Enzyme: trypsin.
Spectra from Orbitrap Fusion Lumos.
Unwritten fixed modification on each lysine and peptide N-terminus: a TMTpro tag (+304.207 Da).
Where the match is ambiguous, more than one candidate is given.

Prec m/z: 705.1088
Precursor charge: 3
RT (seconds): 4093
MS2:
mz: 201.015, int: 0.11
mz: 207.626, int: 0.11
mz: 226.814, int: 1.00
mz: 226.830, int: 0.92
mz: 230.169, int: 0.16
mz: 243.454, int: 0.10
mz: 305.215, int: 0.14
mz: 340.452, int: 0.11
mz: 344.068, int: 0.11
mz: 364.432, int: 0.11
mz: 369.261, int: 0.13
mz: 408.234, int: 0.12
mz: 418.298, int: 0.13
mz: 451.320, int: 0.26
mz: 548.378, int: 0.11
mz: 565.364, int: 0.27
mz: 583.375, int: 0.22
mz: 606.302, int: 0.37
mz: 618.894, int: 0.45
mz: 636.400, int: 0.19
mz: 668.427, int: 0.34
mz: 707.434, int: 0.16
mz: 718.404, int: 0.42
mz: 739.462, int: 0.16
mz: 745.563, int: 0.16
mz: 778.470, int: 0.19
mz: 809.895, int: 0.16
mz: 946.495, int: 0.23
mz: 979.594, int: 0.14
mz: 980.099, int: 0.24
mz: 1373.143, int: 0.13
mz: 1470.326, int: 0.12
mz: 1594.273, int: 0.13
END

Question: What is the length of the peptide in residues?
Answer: Residue count: 13.

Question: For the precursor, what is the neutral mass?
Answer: 2112.305 Da, the result of (m/z minus 1.00728) times 3.

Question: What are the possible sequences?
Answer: KVISEAVAAAGGK, 0.99

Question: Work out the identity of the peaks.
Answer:
618.894: b(6)(2+)
668.427: b(7)(2+)
565.364: y(3)
451.320: y(1)
583.375: b(5)(2+)
778.470: y(6)
636.400: y(4)
739.462: b(9)(2+)
707.434: y(5)
305.215: tag ion
369.261: b(1)(2+)

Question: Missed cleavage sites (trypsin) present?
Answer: Yes; the enzyme missed 1, after K1.

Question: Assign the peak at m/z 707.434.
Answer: The peak at m/z 707.434 belongs to y(5), i.e. the last 5 residues (AAGGK), charge 1+.

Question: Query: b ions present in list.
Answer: b1, b5, b6, b7 and b9.

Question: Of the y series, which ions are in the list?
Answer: y1, y3, y4, y5 and y6.